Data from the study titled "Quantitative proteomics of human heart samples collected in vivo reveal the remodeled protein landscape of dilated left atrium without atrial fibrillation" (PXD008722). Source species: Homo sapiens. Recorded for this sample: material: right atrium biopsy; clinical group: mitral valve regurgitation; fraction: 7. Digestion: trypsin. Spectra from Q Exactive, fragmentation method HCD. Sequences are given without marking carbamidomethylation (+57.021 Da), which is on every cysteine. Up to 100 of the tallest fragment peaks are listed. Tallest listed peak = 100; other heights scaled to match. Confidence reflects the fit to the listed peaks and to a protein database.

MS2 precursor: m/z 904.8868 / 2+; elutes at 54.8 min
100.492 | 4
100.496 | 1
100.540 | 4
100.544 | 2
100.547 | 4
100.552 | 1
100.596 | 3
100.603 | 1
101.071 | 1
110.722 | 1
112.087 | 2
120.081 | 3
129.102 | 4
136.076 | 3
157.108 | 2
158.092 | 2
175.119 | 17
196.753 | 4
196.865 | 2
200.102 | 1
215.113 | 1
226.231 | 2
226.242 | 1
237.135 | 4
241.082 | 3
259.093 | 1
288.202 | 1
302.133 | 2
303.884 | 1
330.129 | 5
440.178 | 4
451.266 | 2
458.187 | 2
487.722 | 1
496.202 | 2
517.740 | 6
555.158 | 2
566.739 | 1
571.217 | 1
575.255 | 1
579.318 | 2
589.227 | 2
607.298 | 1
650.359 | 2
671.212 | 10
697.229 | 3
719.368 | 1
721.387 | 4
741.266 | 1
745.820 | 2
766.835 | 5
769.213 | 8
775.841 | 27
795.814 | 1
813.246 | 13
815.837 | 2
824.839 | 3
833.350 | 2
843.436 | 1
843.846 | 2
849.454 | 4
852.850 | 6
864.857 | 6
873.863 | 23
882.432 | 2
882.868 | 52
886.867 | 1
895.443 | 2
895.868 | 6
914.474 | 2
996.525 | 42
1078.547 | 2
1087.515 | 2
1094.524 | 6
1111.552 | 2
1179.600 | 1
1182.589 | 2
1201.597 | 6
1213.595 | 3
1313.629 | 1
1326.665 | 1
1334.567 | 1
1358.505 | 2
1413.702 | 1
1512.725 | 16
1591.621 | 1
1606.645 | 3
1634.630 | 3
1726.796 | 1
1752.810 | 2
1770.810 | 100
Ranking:
1) T[Phospho]DAQMADFGAAAQYLR | 0.95
PTMs: phosphorylation on T1 | Calculated monoisotopic mass: 1807.7601 Da | Mass error: -0.6 ppm | Species: Homo sapiens | Measured neutral mass: 1807.759 Da
Identified fragments: 101.071 -> Q immonium, 112.087 -> R-17 immonium, 120.081 -> F immonium, 136.076 -> Y immonium, 157.108 -> y(1)-18, 158.092 -> y(1)-17, 175.119 -> y(1), 200.102 -> int(GAA), 288.202 -> y(2), 451.266 -> y(3), 650.359 -> y(5), 813.246 -> b(7), 849.454 -> y(8), 996.525 -> y(9), 1094.524 -> y(10)-17, 1111.552 -> y(10), 1182.589 -> y(11), 1313.629 -> y(12), 1358.505 -> b(13), 1512.725 -> y(14)